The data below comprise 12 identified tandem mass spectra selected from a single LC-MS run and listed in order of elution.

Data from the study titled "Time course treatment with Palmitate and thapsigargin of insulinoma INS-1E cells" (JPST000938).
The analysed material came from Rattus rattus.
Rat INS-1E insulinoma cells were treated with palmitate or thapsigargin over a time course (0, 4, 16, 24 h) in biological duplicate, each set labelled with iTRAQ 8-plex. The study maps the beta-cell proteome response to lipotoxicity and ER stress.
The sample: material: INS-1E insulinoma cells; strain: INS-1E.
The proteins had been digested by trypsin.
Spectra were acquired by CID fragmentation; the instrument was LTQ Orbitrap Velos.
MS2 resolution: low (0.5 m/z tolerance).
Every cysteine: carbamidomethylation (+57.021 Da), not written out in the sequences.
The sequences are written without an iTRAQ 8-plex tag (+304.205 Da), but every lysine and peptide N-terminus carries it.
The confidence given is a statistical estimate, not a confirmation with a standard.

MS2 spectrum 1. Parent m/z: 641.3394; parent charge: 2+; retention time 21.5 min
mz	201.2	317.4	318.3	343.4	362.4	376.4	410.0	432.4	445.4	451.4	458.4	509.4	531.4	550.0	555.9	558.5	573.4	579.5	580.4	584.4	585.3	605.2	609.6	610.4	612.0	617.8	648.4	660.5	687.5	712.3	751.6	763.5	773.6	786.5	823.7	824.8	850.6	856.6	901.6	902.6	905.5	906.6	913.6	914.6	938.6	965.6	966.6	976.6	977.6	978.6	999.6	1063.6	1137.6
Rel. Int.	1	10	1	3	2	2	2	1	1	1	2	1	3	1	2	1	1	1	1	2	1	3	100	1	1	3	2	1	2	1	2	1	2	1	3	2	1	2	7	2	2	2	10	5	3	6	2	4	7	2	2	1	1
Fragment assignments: y3 317.4 | b1 362.4 | y5 531.4 | b4 751.6 | y7 773.6 | b5 850.6 | b6 965.6 | b6 13C 966.6
Proposed sequence: GM(+15.99)IEVDAAR (confidence 0.90)
PTMs: oxidation on M2 | Elemental formula: C46[13C]7H92N15[15N]O18S | Monoisotopic mass: 1280.6701 Da | Observed mass: 1280.664 Da

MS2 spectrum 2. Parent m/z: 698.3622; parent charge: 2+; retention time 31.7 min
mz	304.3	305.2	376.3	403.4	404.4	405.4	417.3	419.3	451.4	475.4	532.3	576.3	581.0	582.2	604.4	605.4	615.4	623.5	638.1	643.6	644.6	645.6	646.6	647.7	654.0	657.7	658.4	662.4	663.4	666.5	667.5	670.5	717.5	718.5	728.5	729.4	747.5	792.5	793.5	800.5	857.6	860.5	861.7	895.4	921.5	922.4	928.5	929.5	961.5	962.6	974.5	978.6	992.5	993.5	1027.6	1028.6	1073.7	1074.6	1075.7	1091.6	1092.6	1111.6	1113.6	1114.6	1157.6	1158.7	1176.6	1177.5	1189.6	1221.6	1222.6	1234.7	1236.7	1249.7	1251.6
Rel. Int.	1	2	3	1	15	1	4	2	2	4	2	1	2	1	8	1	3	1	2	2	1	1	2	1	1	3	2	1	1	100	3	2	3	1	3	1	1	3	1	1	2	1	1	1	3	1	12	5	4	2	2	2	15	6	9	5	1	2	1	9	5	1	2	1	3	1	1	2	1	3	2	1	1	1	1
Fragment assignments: a1 376.3 | b1 404.4 | b1 13C 405.4 | b2 475.4 | b3 604.4 | b3 13C 605.4 | b4 717.5 | b4 13C 718.5 | y6 792.5 | y6 13C 793.5 | y7 921.5 | y7 13C 922.4 | y8 992.5 | y8 13C 993.5 | b8 1221.6 | b8 13C 1222.6
Proposed sequence: VAEIM(+15.99)QNDR (confidence 0.99)
PTMs: oxidation on M5 | Elemental formula: C50[13C]7H98N17[15N]O20S | Monoisotopic mass: 1394.7131 Da | Observed mass: 1394.710 Da

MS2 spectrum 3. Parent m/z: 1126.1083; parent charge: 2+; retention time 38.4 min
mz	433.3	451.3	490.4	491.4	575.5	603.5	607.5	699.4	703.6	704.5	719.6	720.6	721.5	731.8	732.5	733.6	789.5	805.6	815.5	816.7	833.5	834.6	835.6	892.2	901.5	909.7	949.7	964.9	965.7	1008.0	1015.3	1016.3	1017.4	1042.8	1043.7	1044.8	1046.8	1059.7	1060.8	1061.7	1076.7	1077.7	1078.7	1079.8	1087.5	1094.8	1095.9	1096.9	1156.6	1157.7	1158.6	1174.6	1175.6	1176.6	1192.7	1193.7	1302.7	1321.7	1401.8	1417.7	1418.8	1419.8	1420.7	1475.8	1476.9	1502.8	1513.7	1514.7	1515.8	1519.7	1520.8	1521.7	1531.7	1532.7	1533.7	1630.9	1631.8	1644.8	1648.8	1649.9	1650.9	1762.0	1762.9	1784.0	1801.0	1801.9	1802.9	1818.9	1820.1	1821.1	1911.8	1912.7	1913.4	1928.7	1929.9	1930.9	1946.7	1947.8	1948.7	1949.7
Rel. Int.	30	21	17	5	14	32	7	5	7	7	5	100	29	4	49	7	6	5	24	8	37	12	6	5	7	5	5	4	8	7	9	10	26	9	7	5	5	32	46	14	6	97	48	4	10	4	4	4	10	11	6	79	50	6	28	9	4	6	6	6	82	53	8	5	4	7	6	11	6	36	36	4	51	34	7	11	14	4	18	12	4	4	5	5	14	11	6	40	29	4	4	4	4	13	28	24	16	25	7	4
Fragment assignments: b1 433.3 | y1 451.3 | b2 490.4 | b2 13C 491.4 | a3 575.5 | b3 603.5 | y2 607.5 | y3-NH3 703.6 | y3 720.6 | y3 13C 721.5 | b4 732.5 | b4 13C 733.6 | a5 805.6 | b5-H2O 815.5 | b5-H2O 13C 816.7 | b5 833.5 | b5 13C 834.6 | y5 949.7 | b7 or y6-H2O 1059.7 | y6 1077.7 | y6 13C 1078.7 | b8-H2O 1156.6 | b8-NH3 1157.7 | b8-NH3 13C 1158.6 | b8 1174.6 | b8 13C 1175.6 | y7 1192.7 | y7 13C 1193.7 | b9 1302.7 | y8 1321.7 | y9-NH3 1401.8 | y9 1418.8 | y9 13C 1419.8 | y10-NH3 1502.8 | b11-H2O 1513.7 | b11-NH3 1514.7 | b11-NH3 13C 1515.8 | y10 1519.7 | y10 13C 1520.8 | b11 1531.7 | b11 13C 1532.7 | y11-H2O 1630.9 | y11-NH3 1631.8 | b12 1644.8 | y11 1648.8 | y11 13C 1649.9 | y12 1762.0 | y12 13C 1762.9 | b13-NH3 1784.0 | b13 1801.0 | y13 1818.9
Proposed sequence: QGIETPEDQNDLRK (confidence 0.99)
PTMs: only the fixed ones | Elemental formula: C81[13C]14H159N27[15N]2O33 | Monoisotopic mass: 2250.2065 Da | Observed mass: 2250.202 Da

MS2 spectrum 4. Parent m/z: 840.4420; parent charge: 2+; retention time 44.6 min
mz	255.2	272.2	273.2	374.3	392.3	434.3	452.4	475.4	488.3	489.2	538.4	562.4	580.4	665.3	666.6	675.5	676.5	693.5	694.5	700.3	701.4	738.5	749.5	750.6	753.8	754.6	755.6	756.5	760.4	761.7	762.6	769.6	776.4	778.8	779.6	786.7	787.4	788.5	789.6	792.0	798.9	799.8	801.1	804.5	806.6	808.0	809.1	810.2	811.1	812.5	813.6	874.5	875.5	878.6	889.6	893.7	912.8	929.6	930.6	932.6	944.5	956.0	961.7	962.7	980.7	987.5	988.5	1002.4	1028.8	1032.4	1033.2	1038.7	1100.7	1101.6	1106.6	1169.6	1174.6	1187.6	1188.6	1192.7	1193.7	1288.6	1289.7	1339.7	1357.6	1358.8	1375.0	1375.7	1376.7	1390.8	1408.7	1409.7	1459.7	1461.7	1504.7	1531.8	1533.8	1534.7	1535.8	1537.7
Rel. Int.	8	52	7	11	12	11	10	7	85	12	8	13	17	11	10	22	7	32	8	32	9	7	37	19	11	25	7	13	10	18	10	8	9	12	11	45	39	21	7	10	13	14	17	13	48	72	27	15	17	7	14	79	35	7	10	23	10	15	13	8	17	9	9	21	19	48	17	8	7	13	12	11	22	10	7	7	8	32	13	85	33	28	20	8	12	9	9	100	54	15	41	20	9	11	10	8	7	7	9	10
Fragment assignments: y2-NH3 255.2 | y2 272.2 | b1 392.3 | b2-H2O 475.4 | y4 488.3 | y4 13C 489.2 | b3-H2O 562.4 | b3 580.4 | b4-H2O 675.5 | b4 693.5 | b4 13C 694.5 | y6 700.3 | y6 13C 701.4 | y7 787.4 | b5 806.6 | y8 874.5 | y8 13C 875.5 | b6 893.7 | b7-H2O 962.7 | b7 980.7 | y9 987.5 | y9 13C 988.5 | y10 1100.7 | y10 13C 1101.6 | y11-H2O 1169.6 | b9-H2O 1174.6 | y11 1187.6 | y11 13C 1188.6 | b9 1192.7 | b9 13C 1193.7 | y12 1288.6 | y12 13C 1289.7 | b11-H2O 1390.8 | b11 1408.7 | b11 13C 1409.7
Proposed sequence: STSLLSSPDSEPR (confidence 0.99)
PTMs: only the fixed ones | Elemental formula: C63[13C]7H118N19[15N]O27 | Monoisotopic mass: 1678.8680 Da | Observed mass: 1678.869 Da

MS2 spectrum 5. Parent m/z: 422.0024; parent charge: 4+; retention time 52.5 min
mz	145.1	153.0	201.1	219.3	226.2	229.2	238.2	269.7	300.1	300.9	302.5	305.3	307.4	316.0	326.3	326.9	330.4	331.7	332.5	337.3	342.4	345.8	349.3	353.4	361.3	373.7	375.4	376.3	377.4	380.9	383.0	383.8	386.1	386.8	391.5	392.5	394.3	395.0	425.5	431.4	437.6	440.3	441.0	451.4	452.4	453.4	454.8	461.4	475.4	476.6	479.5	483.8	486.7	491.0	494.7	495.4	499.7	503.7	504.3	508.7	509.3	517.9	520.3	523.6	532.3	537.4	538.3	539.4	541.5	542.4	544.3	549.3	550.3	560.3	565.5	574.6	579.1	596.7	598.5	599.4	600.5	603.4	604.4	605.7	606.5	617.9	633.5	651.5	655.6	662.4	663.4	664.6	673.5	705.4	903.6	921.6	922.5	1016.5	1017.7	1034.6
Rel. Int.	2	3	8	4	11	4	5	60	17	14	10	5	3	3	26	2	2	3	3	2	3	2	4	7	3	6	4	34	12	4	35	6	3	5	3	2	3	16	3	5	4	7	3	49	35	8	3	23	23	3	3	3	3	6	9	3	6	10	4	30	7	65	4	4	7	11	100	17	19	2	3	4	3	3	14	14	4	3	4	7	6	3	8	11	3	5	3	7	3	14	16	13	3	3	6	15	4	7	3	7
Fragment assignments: y1²⁺ 226.2 | y2²⁺ 269.7 | y3²⁺ 326.3 | b1 376.3 | b1 13C 377.4 | y4²⁺ 383.0 | b5-H2O²⁺ 395.0 | y1 451.4 | b6²⁺ 461.4 | b2 475.4 | b7-H2O²⁺ 508.7 | b7²⁺ 517.9 | y2 538.3 | y2 13C 539.4 | y7²⁺ 541.5 | b8-H2O²⁺ 565.5 | b8²⁺ 574.6 | b3 604.4 | y8²⁺ 605.7 | y3 651.5 | b4 705.4 | b6 921.6 | b6 13C 922.5 | b7 1034.6
Proposed sequence: AVETTDIISK (confidence 0.99)
PTMs: only the fixed ones | Elemental formula: C60[13C]14H129N17[15N]2O24 | Monoisotopic mass: 1683.9868 Da | Observed mass: 1683.980 Da

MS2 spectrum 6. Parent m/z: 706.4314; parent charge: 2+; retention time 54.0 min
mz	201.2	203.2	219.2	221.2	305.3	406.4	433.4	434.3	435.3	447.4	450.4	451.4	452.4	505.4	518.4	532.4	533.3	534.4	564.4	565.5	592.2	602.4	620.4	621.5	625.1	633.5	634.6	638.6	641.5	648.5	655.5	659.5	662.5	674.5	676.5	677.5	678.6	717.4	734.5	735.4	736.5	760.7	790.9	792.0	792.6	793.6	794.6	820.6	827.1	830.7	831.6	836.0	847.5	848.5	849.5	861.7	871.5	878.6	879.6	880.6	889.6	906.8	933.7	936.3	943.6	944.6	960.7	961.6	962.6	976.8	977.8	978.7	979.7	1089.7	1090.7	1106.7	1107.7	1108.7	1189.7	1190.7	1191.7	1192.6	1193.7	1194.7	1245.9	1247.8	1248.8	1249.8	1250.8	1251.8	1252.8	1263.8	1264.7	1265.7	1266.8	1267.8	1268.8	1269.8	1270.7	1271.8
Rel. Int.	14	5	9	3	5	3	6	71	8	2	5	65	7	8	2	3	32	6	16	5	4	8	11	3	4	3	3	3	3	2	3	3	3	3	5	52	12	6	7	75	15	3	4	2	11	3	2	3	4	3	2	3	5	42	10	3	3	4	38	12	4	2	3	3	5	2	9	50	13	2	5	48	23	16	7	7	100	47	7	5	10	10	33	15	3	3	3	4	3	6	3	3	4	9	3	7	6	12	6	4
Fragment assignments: a1 406.4 | y1-H2O 433.4 | b1 434.3 | b1 13C 435.3 | y1 451.4 | y1 13C 452.4 | a2 505.4 | b2 533.3 | b2 13C 534.4 | y2 564.4 | y2 13C 565.5 | b3-H2O 602.4 | b3 620.4 | b3 13C 621.5 | y3-H2O 659.5 | y3 677.5 | y3 13C 678.6 | b4-H2O 717.4 | b4 735.4 | b4 13C 736.5 | y4 792.6 | y4 13C 793.6 | a5 820.6 | b5 848.5 | b5 13C 849.5 | y5 879.6 | y5 13C 880.6 | a6 933.7 | b6-H2O 943.6 | b6-H2O 13C 944.6 | y6-H2O 960.7 | b6 961.6 | b6 13C 962.6 | y6 978.7 | y6 13C 979.7
Proposed sequence: EVSDLIK (confidence 0.99)
PTMs: only the fixed ones | Elemental formula: C49[13C]14H110N14[15N]2O19 | Monoisotopic mass: 1410.8544 Da | Observed mass: 1410.848 Da

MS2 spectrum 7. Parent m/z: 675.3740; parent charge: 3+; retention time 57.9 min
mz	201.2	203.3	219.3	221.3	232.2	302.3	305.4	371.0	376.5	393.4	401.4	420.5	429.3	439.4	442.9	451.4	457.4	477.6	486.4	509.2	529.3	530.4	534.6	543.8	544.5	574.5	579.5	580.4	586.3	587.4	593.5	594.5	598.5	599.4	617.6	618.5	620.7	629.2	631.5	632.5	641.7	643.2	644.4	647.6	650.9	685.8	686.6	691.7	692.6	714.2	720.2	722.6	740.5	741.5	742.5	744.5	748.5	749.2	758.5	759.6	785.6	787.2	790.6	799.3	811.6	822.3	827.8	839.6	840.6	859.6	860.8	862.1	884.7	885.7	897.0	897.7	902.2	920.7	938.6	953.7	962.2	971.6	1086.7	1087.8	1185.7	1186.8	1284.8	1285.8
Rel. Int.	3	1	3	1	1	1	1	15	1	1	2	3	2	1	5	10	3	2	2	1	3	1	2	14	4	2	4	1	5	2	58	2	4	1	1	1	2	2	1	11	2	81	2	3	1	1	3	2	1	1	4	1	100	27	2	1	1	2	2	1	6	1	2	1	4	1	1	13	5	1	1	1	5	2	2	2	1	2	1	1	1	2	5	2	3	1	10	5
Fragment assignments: y8²⁺ 371.0 | y9²⁺ 420.5 | y5 529.3 | y5 13C 530.4 | b9²⁺ 543.8 | y6 586.3 | b10²⁺ 593.5 | b11²⁺ 643.2 | b12²⁺ 691.7 | b13²⁺ 720.2 | y8 740.5 | y8 13C 741.5 | b6 785.6 | y9 839.6 | y9 13C 840.6 | b7 884.7 | b7 13C 885.7 | b17²⁺ 897.0 | b9 1086.7 | b9 13C 1087.8 | b10 1185.7 | b10 13C 1186.8 | b11 1284.8 | b11 13C 1285.8
Proposed sequence: AGGPVVVSDVVPGGPAEGR (confidence 0.99)
PTMs: only the fixed ones | Elemental formula: C81[13C]7H146N25[15N]O28 | Monoisotopic mass: 2023.1005 Da | Observed mass: 2023.100 Da

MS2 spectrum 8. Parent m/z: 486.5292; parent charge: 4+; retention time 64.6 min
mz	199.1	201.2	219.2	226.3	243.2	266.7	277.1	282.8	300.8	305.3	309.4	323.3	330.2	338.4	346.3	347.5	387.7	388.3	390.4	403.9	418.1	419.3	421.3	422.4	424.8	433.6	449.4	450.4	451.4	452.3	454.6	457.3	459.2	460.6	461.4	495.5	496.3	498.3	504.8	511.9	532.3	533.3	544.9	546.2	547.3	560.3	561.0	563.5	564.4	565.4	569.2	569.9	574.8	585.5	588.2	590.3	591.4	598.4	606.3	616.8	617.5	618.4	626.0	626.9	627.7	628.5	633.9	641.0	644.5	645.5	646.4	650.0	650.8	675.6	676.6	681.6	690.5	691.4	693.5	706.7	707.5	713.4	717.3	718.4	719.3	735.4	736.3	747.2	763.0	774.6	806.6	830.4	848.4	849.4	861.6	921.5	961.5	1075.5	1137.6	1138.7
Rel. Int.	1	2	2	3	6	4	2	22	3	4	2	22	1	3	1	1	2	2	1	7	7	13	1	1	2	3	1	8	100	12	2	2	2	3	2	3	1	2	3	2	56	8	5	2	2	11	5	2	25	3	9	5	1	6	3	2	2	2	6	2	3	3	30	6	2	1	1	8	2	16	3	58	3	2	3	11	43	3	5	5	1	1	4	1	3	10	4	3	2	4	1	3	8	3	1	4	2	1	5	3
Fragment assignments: y2²⁺ 282.8 | b3²⁺ 323.3 | b1 419.3 | y1 451.4 | y1 13C 452.3 | b6²⁺ 504.8 | y6²⁺ 511.9 | b2 532.3 | b2 13C 533.3 | b7-H2O²⁺ 560.3 | y2 564.4 | y2 13C 565.4 | b7²⁺ 569.2 | y7²⁺ 585.5 | a3 617.5 | b8²⁺ 626.0 | b3 645.5 | b3 13C 646.4 | y8²⁺ 650.0 | b9-H2O²⁺ 681.6 | b9²⁺ 690.5 | y3 693.5 | b4 774.6 | b5 921.5 | b7 1137.6 | b7 13C 1138.7
Proposed sequence: NLIEM(+15.99)SELEIK (confidence 0.99)
PTMs: oxidation on M5 | Elemental formula: C71[13C]14H147N19[15N]2O27S | Monoisotopic mass: 1942.0906 Da | Observed mass: 1942.088 Da

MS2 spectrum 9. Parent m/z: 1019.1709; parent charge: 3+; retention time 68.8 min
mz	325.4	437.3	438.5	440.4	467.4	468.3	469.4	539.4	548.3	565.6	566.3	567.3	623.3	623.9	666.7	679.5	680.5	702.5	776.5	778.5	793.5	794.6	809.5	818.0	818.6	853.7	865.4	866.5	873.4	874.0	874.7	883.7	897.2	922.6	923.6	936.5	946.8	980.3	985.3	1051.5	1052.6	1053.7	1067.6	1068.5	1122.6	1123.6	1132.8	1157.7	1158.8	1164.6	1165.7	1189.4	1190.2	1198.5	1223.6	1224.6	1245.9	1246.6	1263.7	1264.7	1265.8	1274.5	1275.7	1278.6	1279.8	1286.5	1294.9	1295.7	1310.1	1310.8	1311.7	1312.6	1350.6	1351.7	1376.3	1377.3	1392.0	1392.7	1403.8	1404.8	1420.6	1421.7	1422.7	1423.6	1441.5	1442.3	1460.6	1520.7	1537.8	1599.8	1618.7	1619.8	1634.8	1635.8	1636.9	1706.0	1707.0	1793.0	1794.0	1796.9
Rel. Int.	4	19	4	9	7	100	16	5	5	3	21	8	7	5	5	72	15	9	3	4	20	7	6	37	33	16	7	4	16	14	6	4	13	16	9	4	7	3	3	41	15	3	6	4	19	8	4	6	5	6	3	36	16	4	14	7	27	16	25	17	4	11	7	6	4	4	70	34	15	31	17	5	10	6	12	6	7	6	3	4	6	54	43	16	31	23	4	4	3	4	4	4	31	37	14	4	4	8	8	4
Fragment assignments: y3 437.3 | y3 13C 438.5 | b1 468.3 | b1 13C 469.4 | y4-H2O 548.3 | y4 566.3 | y4 13C 567.3 | y5 or b3 679.5 | b4 776.5 | y6 793.5 | y6 13C 794.6 | y14²⁺ 818.0 | y15²⁺ 853.7 | b5 or b14²⁺ 873.4 | y16²⁺ 897.2 | y7 922.6 | y7 13C 923.6 | y8 1051.5 | y8 13C 1052.6 | b18²⁺ 1067.6 | y9 1122.6 | y9 13C 1123.6 | b8 1164.6 | b8 13C 1165.7 | y22²⁺ or b20²⁺ 1189.4 | y10 1223.6 | y10 13C 1224.6 | b21²⁺ or y23²⁺ 1245.9 | b9 1263.7 | b9 13C 1264.7 | y24²⁺ 1294.9 | b22²⁺ 1310.1 | b10 1350.6 | b10 13C 1351.7 | b11-NH3 1404.8 | b11 1421.7 | b11 13C 1422.7 | b24²⁺ 1441.5 | y13 1537.8 | y14 1634.8 | y14 13C 1635.8 | y15 1706.0 | y15 13C 1707.0 | y16 1793.0 | y16 13C 1794.0
Proposed sequence: YPNPPM(+15.99)GSVSAPNLSTAEENLEYVR (confidence 0.95)
PTMs: oxidation on M6 | Elemental formula: C126[13C]7H207N34[15N]O45S | Monoisotopic mass: 3054.4911 Da | Observed mass: 3054.491 Da

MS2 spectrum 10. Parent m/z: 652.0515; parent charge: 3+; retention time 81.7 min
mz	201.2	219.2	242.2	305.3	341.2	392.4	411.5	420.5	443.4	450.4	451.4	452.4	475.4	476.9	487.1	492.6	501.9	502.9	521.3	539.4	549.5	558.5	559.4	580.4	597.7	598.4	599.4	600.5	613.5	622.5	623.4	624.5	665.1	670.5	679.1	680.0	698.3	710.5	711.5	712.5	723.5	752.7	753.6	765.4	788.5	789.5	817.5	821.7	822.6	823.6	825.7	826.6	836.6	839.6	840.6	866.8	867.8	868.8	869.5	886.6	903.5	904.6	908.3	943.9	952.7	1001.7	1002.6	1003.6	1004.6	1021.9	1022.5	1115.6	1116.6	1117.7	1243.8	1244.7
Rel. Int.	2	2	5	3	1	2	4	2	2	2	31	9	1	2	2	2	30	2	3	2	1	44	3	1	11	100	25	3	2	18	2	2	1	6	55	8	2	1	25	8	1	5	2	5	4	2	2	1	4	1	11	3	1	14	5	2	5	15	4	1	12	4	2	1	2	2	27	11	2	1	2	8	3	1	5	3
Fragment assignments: y4²⁺ 420.5 | b6-H2O²⁺ 443.4 | y1 451.4 | b7²⁺ 501.9 | b2 521.3 | b8²⁺ 558.5 | y2 598.4 | y2 13C 599.4 | b9²⁺ 622.5 | b10²⁺ 679.1 | y3 711.5 | y3 13C 712.5 | b11²⁺ 752.7 | b5 788.5 | b5 13C 789.5 | y4-NH3 822.6 | y4-NH3 13C 823.6 | y4 839.6 | y4 13C 840.6 | b6 903.5 | b6 13C 904.6 | b7 1002.6 | b7 13C 1003.6 | b8 1115.6 | b8 13C 1116.6 | b9 1243.8 | b9 13C 1244.7
Proposed sequence: SEGPIDVLQIFK (confidence 0.99)
PTMs: only the fixed ones | Elemental formula: C76[13C]14H148N20[15N]2O25 | Monoisotopic mass: 1953.1396 Da | Observed mass: 1953.133 Da

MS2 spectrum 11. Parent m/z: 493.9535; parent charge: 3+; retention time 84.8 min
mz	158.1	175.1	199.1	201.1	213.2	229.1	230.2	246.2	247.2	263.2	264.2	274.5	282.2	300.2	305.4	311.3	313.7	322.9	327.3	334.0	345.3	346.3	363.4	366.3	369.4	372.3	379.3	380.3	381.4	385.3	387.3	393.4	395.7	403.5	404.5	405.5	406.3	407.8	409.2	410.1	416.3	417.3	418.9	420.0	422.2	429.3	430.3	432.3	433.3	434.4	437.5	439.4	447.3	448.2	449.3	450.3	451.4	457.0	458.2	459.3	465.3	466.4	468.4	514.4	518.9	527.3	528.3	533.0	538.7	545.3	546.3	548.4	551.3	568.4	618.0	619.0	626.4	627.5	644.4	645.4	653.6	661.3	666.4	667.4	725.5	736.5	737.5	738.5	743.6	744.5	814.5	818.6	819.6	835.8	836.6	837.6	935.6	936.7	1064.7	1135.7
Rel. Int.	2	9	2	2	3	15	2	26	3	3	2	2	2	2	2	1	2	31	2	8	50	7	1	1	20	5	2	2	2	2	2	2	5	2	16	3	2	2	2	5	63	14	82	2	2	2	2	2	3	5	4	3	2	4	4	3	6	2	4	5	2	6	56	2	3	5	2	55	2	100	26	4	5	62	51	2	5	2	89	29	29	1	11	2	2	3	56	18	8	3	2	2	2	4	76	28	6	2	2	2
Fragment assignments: y1 175.1 | y2-NH3 229.1 | y2 246.2 | y6²⁺ 322.9 | y3 345.3 | b4²⁺ 369.4 | y7²⁺ 372.3 | b1 404.5 | b1 13C 405.5 | y8²⁺ 407.8 | y4 416.3 | y4 13C 417.3 | b5²⁺ 418.9 | y9²⁺ 465.3 | b6²⁺ 468.4 | y5-H2O 527.3 | y5-H2O 13C 528.3 | b7²⁺ 533.0 | y10²⁺ 538.7 | y5 545.3 | y5 13C 546.3 | b2 551.3 | b8²⁺ 568.4 | b9²⁺ 618.0 | y6-H2O 626.4 | y6-H2O 13C 627.5 | y6 644.4 | y6 13C 645.4 | b10²⁺ 653.6 | b3 666.4 | b3 13C 667.4 | b4 737.5 | b4 13C 738.5 | y7 743.6 | y7 13C 744.5 | y8 814.5 | b5 836.6 | b5 13C 837.6 | b6 935.6 | b6 13C 936.7 | b8 1135.7
Proposed sequence: VFDAVVEAVAR (confidence 0.99)
PTMs: only the fixed ones | Elemental formula: C60[13C]7H110N17[15N]O19 | Monoisotopic mass: 1478.8400 Da | Observed mass: 1478.839 Da

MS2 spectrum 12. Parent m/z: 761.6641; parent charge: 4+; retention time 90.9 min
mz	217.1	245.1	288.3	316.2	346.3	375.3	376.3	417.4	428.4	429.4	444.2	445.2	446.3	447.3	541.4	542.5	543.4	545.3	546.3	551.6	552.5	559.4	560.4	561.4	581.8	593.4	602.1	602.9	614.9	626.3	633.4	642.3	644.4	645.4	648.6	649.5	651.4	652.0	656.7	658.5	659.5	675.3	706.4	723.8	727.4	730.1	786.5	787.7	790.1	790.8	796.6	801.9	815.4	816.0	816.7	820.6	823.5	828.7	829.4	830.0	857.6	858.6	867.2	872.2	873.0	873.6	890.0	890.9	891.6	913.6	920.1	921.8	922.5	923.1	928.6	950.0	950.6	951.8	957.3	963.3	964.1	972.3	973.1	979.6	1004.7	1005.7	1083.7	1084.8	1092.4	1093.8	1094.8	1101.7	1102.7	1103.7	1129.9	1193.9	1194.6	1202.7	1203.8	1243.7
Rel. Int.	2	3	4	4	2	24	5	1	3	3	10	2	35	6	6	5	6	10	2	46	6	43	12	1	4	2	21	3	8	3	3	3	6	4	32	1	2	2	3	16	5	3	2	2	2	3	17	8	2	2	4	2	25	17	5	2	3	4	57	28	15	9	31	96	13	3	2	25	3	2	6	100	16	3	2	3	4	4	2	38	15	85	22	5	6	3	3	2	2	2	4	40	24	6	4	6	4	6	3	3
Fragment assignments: y2 288.3 | y3 375.3 | y3 13C 376.3 | y4 446.3 | y4 13C 447.3 | y5-H2O 541.4 | y10²⁺ 551.6 | y5 559.4 | y5 13C 560.4 | y11²⁺ 602.1 | y6 658.5 | y6 13C 659.5 | b4 706.4 | y7 786.5 | y7 13C 787.7 | b13²⁺ 815.4 | y8 857.6 | y8 13C 858.6 | b14²⁺ 872.2 | b15²⁺ 921.8 | b16-H2O²⁺ 963.3 | b16²⁺ 972.3 | b7 979.6 | y9 1004.7 | y9 13C 1005.7 | y10-H2O 1083.7 | y10-H2O 13C 1084.8 | y10 1101.7 | y10 13C 1102.7 | y11 1202.7 | y11 13C 1203.8
Proposed sequence: NSSIASDIHGDDLIVTPFAQVLASLR (confidence 0.99)
PTMs: only the fixed ones | Elemental formula: C127[13C]7H219N36[15N]O43 | Monoisotopic mass: 3042.6293 Da | Observed mass: 3042.627 Da